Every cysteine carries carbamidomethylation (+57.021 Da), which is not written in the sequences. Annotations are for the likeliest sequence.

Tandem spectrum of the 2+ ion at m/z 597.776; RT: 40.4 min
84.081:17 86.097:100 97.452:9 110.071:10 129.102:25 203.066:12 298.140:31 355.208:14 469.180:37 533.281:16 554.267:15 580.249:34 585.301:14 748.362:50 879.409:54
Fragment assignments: 355.208 (y3 +HAK) | 585.301 (y5 +TE) | 748.362 (y6 +Y) | 879.409 (y7 +M) | 203.066 (b2 +DS) | 129.102 (y1-H2O) | 298.140 (b3-H2O) | 84.081 (K-NH3 immonium) | 86.097 (L/I immonium) | 110.071 (H immonium)
Shortlist:
1) DSIMYTEHAK 0.99
Modified residues: none
Theoretical neutral mass: 1193.5387 Da
Cleavages seen: 5 of 9
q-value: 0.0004
Protein match: Histone H4 (PBANKA_0941900, A0A509AMA0)
Protein positions: 69-78
Species: Plasmodium berghei
Neutral mass: 1193.537 Da
Order not fixed by the main ion series: D1-S2, T6-E7, H8-K10

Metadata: The proteins had been digested by trypsin. The instrument used was Q Exactive Plus.